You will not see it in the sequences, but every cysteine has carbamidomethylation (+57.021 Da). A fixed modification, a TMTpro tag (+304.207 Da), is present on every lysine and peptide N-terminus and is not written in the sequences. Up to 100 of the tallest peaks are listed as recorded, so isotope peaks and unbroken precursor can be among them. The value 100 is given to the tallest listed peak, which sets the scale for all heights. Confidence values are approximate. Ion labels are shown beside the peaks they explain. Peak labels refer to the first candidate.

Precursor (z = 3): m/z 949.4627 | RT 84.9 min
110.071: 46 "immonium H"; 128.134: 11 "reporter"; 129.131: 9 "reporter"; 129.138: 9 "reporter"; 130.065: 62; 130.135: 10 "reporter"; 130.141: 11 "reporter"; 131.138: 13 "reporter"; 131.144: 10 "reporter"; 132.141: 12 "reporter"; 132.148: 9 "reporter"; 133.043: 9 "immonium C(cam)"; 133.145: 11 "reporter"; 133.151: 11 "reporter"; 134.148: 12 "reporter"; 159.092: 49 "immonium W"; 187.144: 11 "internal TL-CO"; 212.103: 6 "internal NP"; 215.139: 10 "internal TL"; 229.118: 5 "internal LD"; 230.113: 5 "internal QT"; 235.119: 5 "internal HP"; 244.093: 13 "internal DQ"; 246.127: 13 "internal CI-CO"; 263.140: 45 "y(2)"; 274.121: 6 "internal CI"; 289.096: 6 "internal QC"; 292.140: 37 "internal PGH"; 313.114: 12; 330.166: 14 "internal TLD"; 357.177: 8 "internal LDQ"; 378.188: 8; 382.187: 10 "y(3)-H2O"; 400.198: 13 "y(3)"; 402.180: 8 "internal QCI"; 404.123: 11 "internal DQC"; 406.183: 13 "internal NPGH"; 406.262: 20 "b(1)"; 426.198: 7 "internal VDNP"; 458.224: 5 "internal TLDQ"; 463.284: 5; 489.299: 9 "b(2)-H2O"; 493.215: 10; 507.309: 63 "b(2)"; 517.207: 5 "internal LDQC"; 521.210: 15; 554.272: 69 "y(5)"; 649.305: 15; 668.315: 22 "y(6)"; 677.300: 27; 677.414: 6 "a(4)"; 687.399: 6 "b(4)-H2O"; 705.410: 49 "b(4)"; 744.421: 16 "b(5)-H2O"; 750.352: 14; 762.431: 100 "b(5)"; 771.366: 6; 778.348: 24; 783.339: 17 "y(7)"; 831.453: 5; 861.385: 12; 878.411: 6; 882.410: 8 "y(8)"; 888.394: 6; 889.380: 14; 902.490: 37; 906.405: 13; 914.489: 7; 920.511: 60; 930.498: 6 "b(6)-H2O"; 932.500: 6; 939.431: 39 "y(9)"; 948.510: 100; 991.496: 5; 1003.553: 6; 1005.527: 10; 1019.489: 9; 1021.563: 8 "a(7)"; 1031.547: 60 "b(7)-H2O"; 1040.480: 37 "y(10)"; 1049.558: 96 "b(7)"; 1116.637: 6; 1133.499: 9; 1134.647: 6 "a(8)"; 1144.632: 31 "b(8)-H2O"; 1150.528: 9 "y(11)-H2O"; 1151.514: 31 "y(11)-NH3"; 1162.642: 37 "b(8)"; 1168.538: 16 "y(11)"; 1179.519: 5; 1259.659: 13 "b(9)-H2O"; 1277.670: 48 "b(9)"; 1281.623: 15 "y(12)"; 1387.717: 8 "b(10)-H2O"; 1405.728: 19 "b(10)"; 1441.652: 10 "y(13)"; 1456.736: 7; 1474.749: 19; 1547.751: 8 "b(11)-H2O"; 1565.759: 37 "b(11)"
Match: TTPTGWTLDQCIQTGVDNPGHPF (99%)
PTMs: only the fixed ones
Chemical formula: C119[13C]7H189N31[15N]2O40S
Monoisotopic mass: 2845.3666 Da
Mass error: -0.1 ppm
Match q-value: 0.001
Protein: Creatine kinase U-type, mitochondrial (Ckmt1, P25809)
Species: Rattus norvegicus
Observed mass: 2845.366 Da
Residues whose order the peaks leave open: P3-T4, W6-T7, P19-G20, P22-F23

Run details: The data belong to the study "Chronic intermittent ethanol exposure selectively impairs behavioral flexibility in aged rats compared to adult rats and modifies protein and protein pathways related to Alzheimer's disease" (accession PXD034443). This one is from Rattus norvegicus. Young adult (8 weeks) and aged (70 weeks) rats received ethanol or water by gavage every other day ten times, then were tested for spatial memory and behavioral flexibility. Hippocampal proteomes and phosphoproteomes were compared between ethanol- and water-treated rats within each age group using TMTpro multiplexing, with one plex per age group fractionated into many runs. Conditions of this sample: material: hippocampus; time: aged (70 weeks old at start); tmt mix: ethanol gavage and water gavage rats; fraction: 23. The peptides result from digestion with trypsin. Which instrument? Q Exactive HF.